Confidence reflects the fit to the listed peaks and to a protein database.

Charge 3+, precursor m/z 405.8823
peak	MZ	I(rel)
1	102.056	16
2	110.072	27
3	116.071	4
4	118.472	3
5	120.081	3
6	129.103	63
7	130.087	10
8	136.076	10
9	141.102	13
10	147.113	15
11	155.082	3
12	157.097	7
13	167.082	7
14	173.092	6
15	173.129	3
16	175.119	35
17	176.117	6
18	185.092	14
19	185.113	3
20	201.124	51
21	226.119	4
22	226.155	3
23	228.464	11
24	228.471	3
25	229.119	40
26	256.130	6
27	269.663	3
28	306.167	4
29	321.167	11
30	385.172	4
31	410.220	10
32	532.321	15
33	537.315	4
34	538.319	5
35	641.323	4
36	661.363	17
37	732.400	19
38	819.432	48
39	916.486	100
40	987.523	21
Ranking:
1. VEAPSAETQKR: confident, 99%
Modified residues: none
Formula: C50H86N16O19
Theoretical neutral mass: 1214.6255 Da
Bond coverage: 7 of 10
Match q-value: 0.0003
Protein match: Proliferation marker protein Ki-67 (Mki67, E9PVX6)
Position in protein: 392-402
Protein's organism: Mus musculus
Residues whose order the peaks leave open: V1-E2, T8-K10
Annotated peaks:
- 102.056: E immonium
- 157.097: internal-PS-CO
- 167.082: internal-PS-H2O
- 175.119: y1
- 185.092: internal-PS
- 201.124: a2
- 229.119: b2
- 256.130: internal-APS
- 306.167: y8^3+
- 385.172: internal-EAPS
- 410.220: y7^2+
- 532.321: y4
- 661.363: y5
- 732.400: y6
- 819.432: y7
- 916.486: y8
- 987.523: y9

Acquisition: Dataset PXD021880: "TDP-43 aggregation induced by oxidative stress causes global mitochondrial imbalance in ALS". Sample from Mus musculus. The protease used was trypsin. The measurements were made on Q Exactive HF. Fragments with a clear isotope pattern were recalculated as singly charged ions.